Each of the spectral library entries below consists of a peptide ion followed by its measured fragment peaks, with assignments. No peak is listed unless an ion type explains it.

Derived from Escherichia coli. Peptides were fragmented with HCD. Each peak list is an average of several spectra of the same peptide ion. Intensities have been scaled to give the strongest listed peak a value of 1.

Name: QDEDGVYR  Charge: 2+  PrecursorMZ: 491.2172
101.071 ... 0.173 a1
102.055 ... 0.325 Imm-E
136.075 ... 0.222 Imm-Y
158.092 ... 0.226 y1-NH3
175.119 ... 0.699 y1
216.098 ... 0.157 a2
226.082 ... 0.234 b2-H2O
227.066 ... 0.378 b2-NH3
321.156 ... 0.154 y2-NH3
338.183 ... 0.747 y2
437.250 ... 0.139 y3
470.151 ... 0.116 b4-H2O
482.211 ... 1.000 parent-H2O 2+
494.272 ... 0.919 y4
609.299 ... 0.556 y5
720.331 ... 0.225 y6-H2O
738.340 ... 0.418 y6
853.368 ... 0.247 y7
Match confidence: very high, 99%

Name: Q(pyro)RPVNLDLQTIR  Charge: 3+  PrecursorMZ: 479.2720
158.092 ... 0.081 y1-NH3
169.133 ... 0.112 int(PV-CO)
175.119 ... 0.435 y1
187.144 ... 0.378 int(TI-CO)
197.129 ... 0.237 int(PV)
215.139 ... 0.225 int(TI)
228.134 ... 0.057 int(NL)
242.150 ... 0.068 int(LQ)
268.140 ... 0.285 b2
271.177 ... 0.071 y2-NH3
288.203 ... 0.145 y2
311.172 ... 0.080 int(PVN)
365.191 ... 0.058 b3
389.250 ... 0.526 y3
436.272 ... 0.149 a4
458.224 ... 0.066 int(DLQT)
464.262 ... 0.399 b4
499.299 ... 0.139 y4-H2O
500.285 ... 0.209 y4-NH3
517.310 ... 0.545 y4
550.308 ... 0.076 a5
578.305 ... 1.000 b5
630.394 ... 0.472 y5
663.394 ... 0.147 a6
691.393 ... 0.132 b6
789.392 ... 0.117 b7-NH3
806.416 ... 0.773 b7
919.502 ... 0.061 b8
Match confidence: very high, 99%

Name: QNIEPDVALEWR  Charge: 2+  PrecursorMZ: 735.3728
102.055 ... 0.079 Imm-E
158.092 ... 0.122 y1-NH3
159.092 ... 0.106 Imm-W
175.119 ... 0.412 y1
185.092 ... 0.068 int(PD-CO)
185.128 ... 0.056 int(AL)
213.087 ... 0.268 int(PD)
225.098 ... 0.602 b2-H2O
226.082 ... 0.362 b2-NH3
243.109 ... 0.463 b2
312.153 ... 0.181 int(PDV)
338.182 ... 0.166 b3-H2O
339.165 ... 0.187 b3-NH3
344.171 ... 0.121 y2-NH3
356.193 ... 0.145 b3
361.198 ... 0.519 y2
383.193 ... 0.135 int(PDVA)
467.225 ... 0.162 b4-H2O
490.241 ... 0.082 y3
603.324 ... 0.081 y4
674.361 ... 0.199 y5
726.367 ... 0.084 parent-H2O 2+
773.429 ... 0.450 y6
888.457 ... 0.101 y7
985.509 ... 1.000 y8
1096.541 ... 0.072 y9-H2O
1114.552 ... 0.224 y9
1227.635 ... 0.134 y10
Match confidence: very high, 99%

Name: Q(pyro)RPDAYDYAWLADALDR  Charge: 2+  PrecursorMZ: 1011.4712
158.092 ... 0.122 y1-NH3
159.092 ... 0.199 Imm-W
175.120 ... 1.000 y1
213.087 ... 0.266 int(PD)
240.145 ... 0.169 a2
268.141 ... 0.534 b2
284.124 ... 0.202 int(PDA)
474.268 ... 0.987 y4
480.221 ... 0.870 b4
534.230 ... 0.139 b5-NH3
589.295 ... 0.097 y5
660.333 ... 0.112 y6
773.411 ... 0.126 y7
829.348 ... 0.846 b7
959.492 ... 0.138 y8
1002.470 ... 0.109 parent-H2O 2+
1030.530 ... 0.126 y9
1063.449 ... 0.157 b9
1193.598 ... 0.657 y10
1249.533 ... 0.121 b10
1308.625 ... 0.138 y11
1471.688 ... 0.094 y12
1542.727 ... 0.420 y13
1548.675 ... 0.492 b13
1754.806 ... 0.219 y15
1847.835 ... 0.256 b16
Match confidence: very high, 99%

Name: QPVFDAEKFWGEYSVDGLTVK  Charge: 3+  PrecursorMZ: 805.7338
208.109 ... 0.445 b2-H2O
209.093 ... 0.269 b2-NH3
246.181 ... 0.326 y2
329.182 ... 0.553 int(AEK)
347.229 ... 0.379 y3
362.173 ... 0.236 int(VFD)
476.251 ... 0.260 int(AEKF)
517.335 ... 0.746 y5
570.256 ... 0.395 b5-NH3
632.366 ... 0.590 y6
731.432 ... 0.423 y7
769.352 ... 0.398 b7-H2O
770.345 ... 0.289 b7-H2O isotope
799.731 ... 0.444 parent-H2O 3+
818.464 ... 0.902 y8
897.444 ... 0.381 b8-H2O
981.526 ... 0.726 y9
1044.515 ... 0.231 b9-H2O
1045.506 ... 0.406 b9-NH3
1167.590 ... 1.000 y11
1353.671 ... 0.471 y12
Match confidence: very high, 99%